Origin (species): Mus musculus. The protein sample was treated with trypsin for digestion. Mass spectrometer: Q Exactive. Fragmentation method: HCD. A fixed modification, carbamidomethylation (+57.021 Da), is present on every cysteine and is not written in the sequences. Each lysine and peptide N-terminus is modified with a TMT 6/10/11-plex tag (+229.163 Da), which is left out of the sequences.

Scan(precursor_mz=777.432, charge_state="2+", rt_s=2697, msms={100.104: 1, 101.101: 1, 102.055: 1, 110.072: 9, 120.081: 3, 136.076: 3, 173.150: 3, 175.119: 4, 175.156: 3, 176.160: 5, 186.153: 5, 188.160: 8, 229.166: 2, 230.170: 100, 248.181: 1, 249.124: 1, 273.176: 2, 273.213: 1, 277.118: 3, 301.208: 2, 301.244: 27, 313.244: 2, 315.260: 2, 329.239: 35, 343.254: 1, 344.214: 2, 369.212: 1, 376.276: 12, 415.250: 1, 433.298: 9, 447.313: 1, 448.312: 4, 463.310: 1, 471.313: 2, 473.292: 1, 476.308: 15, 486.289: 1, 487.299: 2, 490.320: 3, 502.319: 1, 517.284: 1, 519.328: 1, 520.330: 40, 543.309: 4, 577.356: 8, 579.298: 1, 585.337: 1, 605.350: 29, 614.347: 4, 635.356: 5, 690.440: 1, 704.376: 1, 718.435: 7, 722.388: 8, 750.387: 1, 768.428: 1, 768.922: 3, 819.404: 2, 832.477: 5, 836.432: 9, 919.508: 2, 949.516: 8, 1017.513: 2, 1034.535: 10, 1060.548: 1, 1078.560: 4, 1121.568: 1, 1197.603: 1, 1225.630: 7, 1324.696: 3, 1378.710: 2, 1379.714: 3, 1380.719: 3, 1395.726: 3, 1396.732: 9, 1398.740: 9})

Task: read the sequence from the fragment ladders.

The neutral mass of the precursor (m/z 777.432, 2+) is 1552.849 Da.

y series (read from the C-terminus; start 19.018, water plus a proton):
y1 376.276: +357.258 = K(+229.16)
y2 433.298: +57.022 = G
y3 520.330: +87.032 = S
y4 635.356: +115.026 = D
y5 722.388: +87.032 = S
y6 836.432: +114.044 = N
y7 949.516: +113.084 = L/I
y8 1078.560: +129.044 = E
y9 1225.630: +147.070 = F
Delta (MH+ - last y): 328.23 = V with the terminal +229.16

b series, read from the N-terminus, starting from a proton (1.007):
b1 329.239: +328.232 = V with the terminal +229.16
b2 476.308: +147.069 = F
b3 605.350: +129.042 = E
b4 718.435: +113.085 = L/I
b5 832.477: +114.042 = N
b6 919.508: +87.031 = S
b7 1034.535: +115.027 = D
b8 1121.568: +87.033 = S
Subtracting water and the last b ion from MH+: 414.28 = perhaps G + K(+229.16) (order unknown)

The spectrum matches VFELNSDSGK, whose calculated mass is 1552.850 Da. The ladders do not distinguish L from I.

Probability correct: 0.99
Peak annotations:
mz,ion
102.055,imm. E
120.081,imm. F
230.170,whole tag
249.124,int. FE-CO
277.118,int. FE
301.244,a1
329.239,b1
376.276,y1
433.298,y2
448.312,a2
476.308,b2
502.319,y3-H2O
520.330,y3
577.356,a3
605.350,b3
635.356,y4
690.440,a4
704.376,y5-H2O
718.435,b4
722.388,y5
768.428,parent-H2O++
768.922,parent-NH3++
819.404,y6-NH3
832.477,b5
836.432,y6
919.508,b6
949.516,y7
1017.513,b7-NH3
1034.535,b7
1060.548,y8-H2O
1078.560,y8
1121.568,b8
1225.630,y9